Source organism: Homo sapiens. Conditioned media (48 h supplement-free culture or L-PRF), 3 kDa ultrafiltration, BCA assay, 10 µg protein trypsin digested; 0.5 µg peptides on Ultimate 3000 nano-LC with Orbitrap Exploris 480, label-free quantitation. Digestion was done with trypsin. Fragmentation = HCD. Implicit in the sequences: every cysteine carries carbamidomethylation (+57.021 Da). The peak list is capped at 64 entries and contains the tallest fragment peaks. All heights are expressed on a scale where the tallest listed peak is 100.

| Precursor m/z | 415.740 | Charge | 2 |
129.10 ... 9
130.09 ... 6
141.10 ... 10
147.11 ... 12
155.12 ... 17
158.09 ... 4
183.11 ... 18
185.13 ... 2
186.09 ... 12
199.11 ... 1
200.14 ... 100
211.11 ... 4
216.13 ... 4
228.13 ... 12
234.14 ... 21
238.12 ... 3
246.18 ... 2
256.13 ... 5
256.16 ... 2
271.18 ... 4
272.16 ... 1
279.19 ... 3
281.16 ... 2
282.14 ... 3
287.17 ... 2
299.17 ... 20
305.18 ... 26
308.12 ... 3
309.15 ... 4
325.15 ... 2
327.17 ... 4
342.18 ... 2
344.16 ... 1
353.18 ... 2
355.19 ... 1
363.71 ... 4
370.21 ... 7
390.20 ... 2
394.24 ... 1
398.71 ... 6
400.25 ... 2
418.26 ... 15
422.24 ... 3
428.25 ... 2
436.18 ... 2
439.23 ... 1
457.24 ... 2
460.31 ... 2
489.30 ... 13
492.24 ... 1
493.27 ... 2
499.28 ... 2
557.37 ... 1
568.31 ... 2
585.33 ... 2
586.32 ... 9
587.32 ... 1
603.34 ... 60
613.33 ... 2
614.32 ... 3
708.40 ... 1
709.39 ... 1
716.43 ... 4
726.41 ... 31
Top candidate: NINALASK, near certain, 99%
Mods: none
Chemical formula: C35H63N11O12
Backbone bonds with an ion: 7 of 7
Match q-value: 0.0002
Source protein: Complement factor B (CFB, P00751)
Residues: 438-445
Taxon: Homo sapiens
Peptide ends: one end was not made by the enzyme
Peak annotations: 129.10 y_1-H2O, 130.09 y_1-NH3, 147.11 y_1, 158.09 int NA-CO, 185.13 int AL, 186.09 int NA, 200.14 a_2, 211.11 b_2-NH3, 216.13 y_2-H2O, 228.13 b_2, 234.14 y_2, 272.16 int LAS, 287.17 y_3-H2O, 299.17 int INA, 305.18 y_3, 325.15 b_3-NH3, 342.18 b_3, 370.21 int NALA, 400.25 y_4-H2O, 418.26 y_4, 489.30 y_5, 585.33 y_6-H2O, 586.32 y_6-NH3, 603.34 y_6, 716.43 y_7